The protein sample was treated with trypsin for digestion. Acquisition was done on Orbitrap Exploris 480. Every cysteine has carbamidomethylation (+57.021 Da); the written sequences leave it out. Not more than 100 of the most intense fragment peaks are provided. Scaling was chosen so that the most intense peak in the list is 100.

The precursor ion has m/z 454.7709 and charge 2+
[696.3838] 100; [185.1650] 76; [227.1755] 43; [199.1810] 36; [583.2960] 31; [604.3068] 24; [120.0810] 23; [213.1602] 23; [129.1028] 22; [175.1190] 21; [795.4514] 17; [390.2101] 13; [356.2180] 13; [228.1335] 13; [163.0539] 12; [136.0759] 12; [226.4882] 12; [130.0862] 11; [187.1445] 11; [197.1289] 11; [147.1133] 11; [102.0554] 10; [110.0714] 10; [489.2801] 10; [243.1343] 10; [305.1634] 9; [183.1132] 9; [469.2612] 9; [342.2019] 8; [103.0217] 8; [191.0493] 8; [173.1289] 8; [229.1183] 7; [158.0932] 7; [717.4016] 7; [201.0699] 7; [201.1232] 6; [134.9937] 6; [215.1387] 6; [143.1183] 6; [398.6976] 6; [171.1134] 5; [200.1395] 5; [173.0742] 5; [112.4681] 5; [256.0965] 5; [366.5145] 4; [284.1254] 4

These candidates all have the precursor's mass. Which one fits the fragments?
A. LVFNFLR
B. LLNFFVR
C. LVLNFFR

Candidate C. Looking at matched b and y ions, we get 4 for A, 3 for B and 6 for C.

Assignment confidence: confident
What each peak is: [(175.12, "y1"), (469.26, "y3"), (583.30, "y4"), (696.38, "y5"), (795.45, "y6"), (213.16, "b2"), (158.09, "y1-NH3"), (305.16, "y2-NH3"), (717.40, "b6-NH3"), (185.17, "a2"), (200.14, "internal LN-CO"), (228.13, "internal LN"), (120.08, "immonium F")]